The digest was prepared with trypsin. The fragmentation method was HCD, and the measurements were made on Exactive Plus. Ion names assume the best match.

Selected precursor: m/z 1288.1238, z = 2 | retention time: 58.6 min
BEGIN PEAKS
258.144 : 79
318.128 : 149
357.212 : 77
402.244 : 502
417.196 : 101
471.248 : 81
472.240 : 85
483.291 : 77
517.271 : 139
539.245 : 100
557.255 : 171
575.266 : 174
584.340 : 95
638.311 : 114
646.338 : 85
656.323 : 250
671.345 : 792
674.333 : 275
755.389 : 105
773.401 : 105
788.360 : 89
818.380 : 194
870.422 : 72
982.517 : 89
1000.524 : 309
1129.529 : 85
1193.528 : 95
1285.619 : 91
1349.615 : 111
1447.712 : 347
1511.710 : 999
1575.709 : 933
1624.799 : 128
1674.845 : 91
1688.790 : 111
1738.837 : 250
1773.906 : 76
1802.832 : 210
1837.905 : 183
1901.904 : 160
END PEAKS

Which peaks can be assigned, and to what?
y3 +NIR: 402.244
y4 +D: 517.271
y6 +PG: 671.345
y7 +M[+15.9949]: 818.380
y10 +EM[+15.9949]V: 1193.528
y12 +GV: 1349.615
y14 +PE: 1575.709
y14++: 788.360
y15 +L: 1688.790
y16 +N: 1802.832
y17 +V: 1901.904
b3 +TTD: 318.128
b4 +V: 417.196
b6 +TG: 575.266
b7 +V: 674.333
b8 +V: 773.401
b10 +NL: 1000.524
y10-CH4SO: 1129.529
y12-CH4SO: 1285.619
y14-CH4SO: 1511.710
y15-CH4SO: 1624.799
y16-CH4SO: 1738.837
y17-CH4SO: 1837.905
b6-H2O: 557.255
b7-H2O: 656.323
b8-H2O: 755.389
b9-NH3: 870.422
b10-H2O: 982.517
a7: 646.338
internal VTG: 258.144
internal VTGV: 357.212

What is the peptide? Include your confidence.
- TTDVTGVVNLPEGVEM[+15.9949]VM[+15.9949]PGDNIR: near certain, 99%

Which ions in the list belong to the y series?
y3, y4, y6, y7, y10, y12, y14, y15, y16 and y17.

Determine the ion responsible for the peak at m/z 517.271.
m/z 517.271 corresponds to y4, i.e. the last 4 residues (DNIR), charge 1+.